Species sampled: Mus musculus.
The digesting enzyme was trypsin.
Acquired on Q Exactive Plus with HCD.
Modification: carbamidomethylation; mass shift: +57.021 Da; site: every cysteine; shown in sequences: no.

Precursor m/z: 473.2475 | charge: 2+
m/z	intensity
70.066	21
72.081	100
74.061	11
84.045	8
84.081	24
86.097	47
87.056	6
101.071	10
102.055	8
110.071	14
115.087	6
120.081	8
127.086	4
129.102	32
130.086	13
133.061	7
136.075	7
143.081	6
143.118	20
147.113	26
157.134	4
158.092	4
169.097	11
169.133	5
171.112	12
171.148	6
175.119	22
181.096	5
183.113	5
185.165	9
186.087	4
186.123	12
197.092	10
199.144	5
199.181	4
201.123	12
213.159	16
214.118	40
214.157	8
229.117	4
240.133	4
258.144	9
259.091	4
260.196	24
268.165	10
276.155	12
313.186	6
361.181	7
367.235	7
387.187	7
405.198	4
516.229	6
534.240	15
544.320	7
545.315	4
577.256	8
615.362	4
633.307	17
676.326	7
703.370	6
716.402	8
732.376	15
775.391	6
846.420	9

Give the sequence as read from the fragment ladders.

For the precursor at m/z 473.2475 in charge state 2+, the neutral mass is 944.480 Da.

y ions read from the C-terminal end; the starting point is water plus a proton (19.018):
y1 147.113: +128.095 = K
y2 276.155: +129.042 = E
y3 405.198: +129.043 = maybe E
y4 534.240: +129.042 = E
y5 633.307: +99.067 = V
y6 732.376: +99.069 = V
y7 846.420: +114.044 = N
From: last y ion; to: whole peptide (MH+); difference: 99.07 = V

b ions, from the N-terminus, starting at a proton (1.007):
b2 214.118: +213.111 = a gap (could be G + R, or N + V, in either order)
b3 313.186: +99.068 = V

These singly charged ions give only part of the sequence: VNVVE[gap 129.043]EK.

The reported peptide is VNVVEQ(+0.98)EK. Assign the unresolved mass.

129.043 Da is Q(+0.98), whose residues add up to 129.043.
The whole peptide comes to 944.481 Da, against 944.480 measured.

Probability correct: 99%
Identified fragments:
72.081,immonium V
84.045,immonium E-H2O
84.081,immonium K-NH3
87.056,immonium N
102.055,immonium E
129.102,y1-H2O
130.086,y1-NH3
147.113,y1
186.123,a2
197.092,b2-NH3
214.118,b2
258.144,y2-H2O
276.155,y2
313.186,b3
387.187,y3-H2O
405.198,y3
516.229,y4-H2O
534.240,y4
633.307,y5
732.376,y6
846.420,y7